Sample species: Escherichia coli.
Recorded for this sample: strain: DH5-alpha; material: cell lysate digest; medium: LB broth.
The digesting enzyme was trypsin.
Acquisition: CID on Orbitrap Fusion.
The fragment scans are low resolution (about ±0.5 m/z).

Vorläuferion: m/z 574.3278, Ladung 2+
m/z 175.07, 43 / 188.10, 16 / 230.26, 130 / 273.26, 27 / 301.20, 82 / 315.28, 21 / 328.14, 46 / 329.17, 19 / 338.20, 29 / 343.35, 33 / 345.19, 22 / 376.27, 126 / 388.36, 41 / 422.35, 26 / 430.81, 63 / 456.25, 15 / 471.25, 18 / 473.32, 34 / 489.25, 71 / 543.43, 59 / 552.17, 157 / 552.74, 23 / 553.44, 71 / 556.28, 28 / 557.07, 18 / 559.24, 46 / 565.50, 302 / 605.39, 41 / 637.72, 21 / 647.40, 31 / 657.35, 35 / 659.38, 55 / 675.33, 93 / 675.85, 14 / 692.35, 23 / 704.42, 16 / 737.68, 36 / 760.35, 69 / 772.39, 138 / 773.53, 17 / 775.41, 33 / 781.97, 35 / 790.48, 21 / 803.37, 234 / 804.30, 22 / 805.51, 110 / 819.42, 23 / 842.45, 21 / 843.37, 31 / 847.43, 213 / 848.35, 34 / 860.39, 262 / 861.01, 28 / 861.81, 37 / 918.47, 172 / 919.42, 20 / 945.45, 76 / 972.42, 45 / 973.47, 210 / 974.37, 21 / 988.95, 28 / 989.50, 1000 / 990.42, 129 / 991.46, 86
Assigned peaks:
  175.07 y1
  273.26 a1
  301.20 b1
  328.14 y3-17
  345.19 y3
  388.36 b2
  456.25 y4-17
  471.25 b3-18
  473.32 y4
  489.25 b3
  565.50 precursor-18^2
  657.35 b4-18
  659.38 y5
  675.33 b4
  760.35 y6
  775.41 a5
  803.37 b5
  804.30 b5 M+1
  842.45 b6-18
  843.37 b6-17
  847.43 y7
  848.35 y7 M+1
  860.39 b6
  973.47 b7
  974.37 b7 M+1
Proposed peptide: (+229.16)-ASTWQGIR (prob. 0.99)
Mods: a TMT 6/10/11-plex tag on the N-terminus; Formula: C48[13C]4H83N14[15N]O14; Monoisotopic mass: 1146.6348 Da; Precursor error: +5.4 ppm; Protein match: Transaldolase B (talB, P0A871); Position in protein: 134-141; Organism: Escherichia coli; Residues whose order the peaks leave open: none